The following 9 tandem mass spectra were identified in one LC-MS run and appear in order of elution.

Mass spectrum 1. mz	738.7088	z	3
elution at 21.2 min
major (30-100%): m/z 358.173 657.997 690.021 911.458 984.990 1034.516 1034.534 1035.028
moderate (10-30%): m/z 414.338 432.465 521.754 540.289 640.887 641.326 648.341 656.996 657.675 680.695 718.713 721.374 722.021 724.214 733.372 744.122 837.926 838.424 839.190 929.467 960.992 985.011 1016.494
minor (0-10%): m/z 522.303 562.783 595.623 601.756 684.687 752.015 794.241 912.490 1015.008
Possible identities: {"GKGDPNKPRGKMSSYAFFVQ": "probable"}
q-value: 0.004
Peak labels:
mz,ion
358.173,b4
540.289,y4
657.997,y17^3+
837.926,b16^2+
838.424,b16^2+ isotope
911.458,b17^2+
984.990,b18^2+
1015.008,y18^2+
1034.534,b19^2+

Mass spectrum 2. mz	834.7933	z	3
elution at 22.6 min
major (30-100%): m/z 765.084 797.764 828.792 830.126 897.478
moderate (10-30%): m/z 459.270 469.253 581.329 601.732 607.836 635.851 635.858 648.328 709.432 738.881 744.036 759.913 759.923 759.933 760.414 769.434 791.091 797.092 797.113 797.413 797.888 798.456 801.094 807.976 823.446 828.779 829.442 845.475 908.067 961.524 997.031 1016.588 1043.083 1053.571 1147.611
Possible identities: {"LPGELAKHAVSEGTKAVTKYTSSK": "probable"}
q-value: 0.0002
Peak labels:
mz,ion
459.270,b9^2+
581.329,b6
607.836,b12-18^2+
635.851,y12^2+
709.432,b7
759.913,b15^2+
760.414,b15^2+ isotope
797.092,y23^3+
797.413,y7-17
828.792,p-18^3+
829.442,b8-17
897.478,y17^2+
961.524,y18^2+
997.031,y19^2+
1016.588,b10
1053.571,y20^2+

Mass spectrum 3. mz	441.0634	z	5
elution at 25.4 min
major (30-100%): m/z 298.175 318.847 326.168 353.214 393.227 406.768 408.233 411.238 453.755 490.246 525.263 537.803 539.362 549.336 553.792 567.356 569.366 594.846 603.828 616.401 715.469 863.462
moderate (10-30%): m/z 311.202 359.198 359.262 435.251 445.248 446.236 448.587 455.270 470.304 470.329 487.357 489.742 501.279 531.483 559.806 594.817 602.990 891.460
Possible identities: {"ASFKRMNVDKVIPVEKLVK": "probable"}
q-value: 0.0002
Peak labels:
mz,ion
359.262,y3
406.768,y7^2+
470.329,y4-17
487.357,y4
525.263,b9^2+
616.401,y5
715.469,y6

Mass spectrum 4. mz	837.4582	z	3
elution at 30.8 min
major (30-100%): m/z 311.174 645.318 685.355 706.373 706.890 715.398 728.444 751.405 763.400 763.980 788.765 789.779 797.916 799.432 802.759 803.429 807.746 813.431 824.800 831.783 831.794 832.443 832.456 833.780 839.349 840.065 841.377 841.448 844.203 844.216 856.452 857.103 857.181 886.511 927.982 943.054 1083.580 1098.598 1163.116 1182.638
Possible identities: {"GKEQELVQAVKAEDVGTAQRLLQ": "probable"}
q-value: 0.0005
Peak labels:
mz,ion
685.355,b6
706.373,y13-17^2+
728.444,y6
763.400,b14^2+
831.783,p-17^3+
832.443,b16-18^2+
841.448,b16^2+
886.511,y8
1083.580,y10-17
1098.598,y20^2+
1163.116,y21^2+
1182.638,b22^2+

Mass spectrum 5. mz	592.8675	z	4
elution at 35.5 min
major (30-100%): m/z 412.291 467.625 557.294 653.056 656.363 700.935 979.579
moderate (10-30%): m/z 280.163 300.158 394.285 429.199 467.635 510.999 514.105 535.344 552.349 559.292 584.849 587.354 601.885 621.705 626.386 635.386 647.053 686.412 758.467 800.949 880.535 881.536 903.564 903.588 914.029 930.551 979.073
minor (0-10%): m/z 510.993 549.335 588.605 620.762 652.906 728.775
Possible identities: {"ALKVPTTEKPTVTVNFRKLLL": "probable"}
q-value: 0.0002
Peak labels:
mz,ion
300.158,int(PTT)
394.285,b4-18
412.291,b4
429.199,int(PTTE)
467.625,y12^3+
552.349,y9^2+
557.294,int(PTTEK)
588.605,p-17^4+
601.885,y10^2+
653.056,y17^3+
700.935,y12^2+
728.775,y19^3+
903.588,y7
930.551,y16^2+
979.073,y17^2+
979.579,y17^2+ isotope

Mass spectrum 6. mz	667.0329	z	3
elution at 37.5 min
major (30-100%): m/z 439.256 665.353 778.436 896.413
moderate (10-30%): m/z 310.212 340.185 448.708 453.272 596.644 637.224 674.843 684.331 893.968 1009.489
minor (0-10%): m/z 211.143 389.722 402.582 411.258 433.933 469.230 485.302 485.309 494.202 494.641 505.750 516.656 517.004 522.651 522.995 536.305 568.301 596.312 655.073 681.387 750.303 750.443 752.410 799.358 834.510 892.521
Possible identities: {"IVPIVEPEILPDGDHDLK": "probable"}
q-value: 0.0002
Peak labels:
mz,ion
310.212,b3
340.185,int(PEI)
439.256,int(PIVE)
448.708,y8^2+
453.272,int(PEIL)
469.230,int(EPEI)
536.305,int(PIVEP)
596.312,y16^3+
637.224,int(PDGDHD)
665.353,int(PIVEPE)
674.843,y12^2+
684.331,y6
799.358,y7
893.968,y16^2+
896.413,y8
1009.489,y9

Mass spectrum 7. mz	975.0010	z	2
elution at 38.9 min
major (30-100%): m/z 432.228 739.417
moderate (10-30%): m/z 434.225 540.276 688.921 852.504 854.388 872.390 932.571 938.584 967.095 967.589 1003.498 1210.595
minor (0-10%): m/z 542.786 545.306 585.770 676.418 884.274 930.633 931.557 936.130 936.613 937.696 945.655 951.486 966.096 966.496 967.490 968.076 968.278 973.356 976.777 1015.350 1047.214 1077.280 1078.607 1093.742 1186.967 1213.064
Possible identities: {"GPNTGLSGGMPGALPPLPGKM": "probable"}
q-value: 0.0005
Peak labels:
mz,ion
432.228,y4
540.276,b6
545.306,y5
739.417,y7
852.504,y8
854.388,b10-18
872.390,b10
966.496,p-17^2+
1210.595,b14

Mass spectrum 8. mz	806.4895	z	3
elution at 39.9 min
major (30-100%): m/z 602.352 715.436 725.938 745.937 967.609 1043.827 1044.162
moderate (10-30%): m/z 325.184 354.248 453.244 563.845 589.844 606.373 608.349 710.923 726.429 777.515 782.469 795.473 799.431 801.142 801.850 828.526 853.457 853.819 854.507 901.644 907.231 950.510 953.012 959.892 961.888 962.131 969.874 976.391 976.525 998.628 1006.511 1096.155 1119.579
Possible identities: {"KVTIAQGGVLPNIQAVLLPKKTE": "probable"}
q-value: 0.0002
Peak labels:
mz,ion
354.248,int(PKK)
453.244,int(PNIQ)
563.845,y10^2+
589.844,b12^2+
602.352,y5
715.436,y6
725.938,y13^2+
745.937,b15^2+
782.469,y14^2+
795.473,b16^2+
828.526,y7
854.507,b9
967.609,b10
998.628,y9

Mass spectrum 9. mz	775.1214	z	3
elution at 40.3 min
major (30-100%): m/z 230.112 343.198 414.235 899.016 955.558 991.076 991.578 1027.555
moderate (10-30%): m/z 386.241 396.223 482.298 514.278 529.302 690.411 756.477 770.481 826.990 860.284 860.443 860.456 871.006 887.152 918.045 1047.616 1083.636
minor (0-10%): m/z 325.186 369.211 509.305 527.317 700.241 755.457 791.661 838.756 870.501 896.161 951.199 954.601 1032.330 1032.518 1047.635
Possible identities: {"SAALALGSSLALKLPETRGQVLQ": "probable"}
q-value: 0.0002
Peak labels:
mz,ion
230.112,b3
325.186,b4-18
343.198,b4
386.241,a5
396.223,b5-18
414.235,b5
509.305,b6-18
514.278,y9^2+
527.317,b6
826.990,y15^2+
870.501,y16^2+
871.006,y16^2+ isotope
899.016,y17^2+
955.558,y18^2+
991.076,y19^2+
991.578,y19^2+ isotope
1027.555,y9
1047.616,y20^2+

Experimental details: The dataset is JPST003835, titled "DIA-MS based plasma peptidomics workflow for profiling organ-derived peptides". Origin (species): Mus musculus. Experimental condition: material: cerebellum; extract: endogenous peptide extract. These peptides were analyzed without prior protease digestion. Acquired on timsTOF HT.